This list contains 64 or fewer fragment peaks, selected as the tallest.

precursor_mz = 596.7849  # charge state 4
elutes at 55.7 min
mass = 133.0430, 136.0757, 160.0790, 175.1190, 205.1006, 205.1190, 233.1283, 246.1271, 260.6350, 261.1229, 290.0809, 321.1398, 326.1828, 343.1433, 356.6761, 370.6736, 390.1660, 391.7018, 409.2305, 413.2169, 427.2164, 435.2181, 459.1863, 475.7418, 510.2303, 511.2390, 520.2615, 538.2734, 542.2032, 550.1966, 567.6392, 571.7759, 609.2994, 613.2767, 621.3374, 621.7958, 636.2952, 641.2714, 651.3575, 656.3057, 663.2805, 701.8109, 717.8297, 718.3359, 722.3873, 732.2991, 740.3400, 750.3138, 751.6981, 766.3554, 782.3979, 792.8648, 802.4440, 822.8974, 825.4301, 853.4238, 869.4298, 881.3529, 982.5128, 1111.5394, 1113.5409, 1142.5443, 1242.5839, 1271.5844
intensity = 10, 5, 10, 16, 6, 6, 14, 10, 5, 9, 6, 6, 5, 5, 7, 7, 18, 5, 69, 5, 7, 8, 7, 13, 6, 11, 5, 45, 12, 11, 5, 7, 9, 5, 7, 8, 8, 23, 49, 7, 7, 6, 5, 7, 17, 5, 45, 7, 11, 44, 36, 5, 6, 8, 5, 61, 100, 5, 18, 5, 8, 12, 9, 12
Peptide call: MTDGHVVLPYEC(cam)ISMIEPHR
Chance of being right: 0.99
Modified residues: carbamidomethylation on C12 | Explained intensity: 87% | Bond coverage: 15 of 19 | From protein: Chromosome condensation protein dpy-27 (dpy-27, P48996)
Fragment assignments:
  175.1190 y1
  409.2305 y3
  205.1190 y3^2
  538.2734 y4
  651.3575 y5
  326.1828 y5^2
  782.3979 y6
  391.7018 y6^2
  869.4298 y7
  435.2181 y7^2
  982.5128 y8
  1142.5443 y9
  571.7759 y9^2
  1271.5844 y10
  636.2952 y10^2
  717.8297 y11^2
  766.3554 y12^2
  511.2390 y12^3
  822.8974 y13^2
  751.6981 y19^3
  542.2032 b5
  641.2714 b6
  321.1398 b6^2
  740.3400 b7
  370.6736 b7^2
  853.4238 b8
  427.2164 b8^2
  475.7418 b9^2
  1113.5409 b10
  1242.5839 b11
  621.7958 b11^2
  701.8109 b12^2
  520.2615 y4-18
  260.6350 y4-18^2
  792.8648 b14-18^2
  205.1006 a2
  613.2767 a6
  825.4301 a8
  233.1283 internal-PY-28
  261.1229 internal-PY
  290.0809 internal-EC(cam)
  390.1660 internal-PYE
  550.1966 internal-PYEC(cam)
  663.2805 internal-PYEC(cam)I
  750.3138 internal-PYEC(cam)IS
  133.0430 imm C(cam)
  136.0757 imm Y
  718.3359 y11^2 13C

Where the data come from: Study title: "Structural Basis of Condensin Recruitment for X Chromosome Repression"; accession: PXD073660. Material from Caenorhabditis elegans was analysed. Sample conditions: treatment: BS3 cross-linking; dose: 0.5 mM BS3; extract: in-gel trypsin digest of cross-linked bands. The proteins underwent trypsin digestion. Spectra were acquired on Orbitrap Ascend.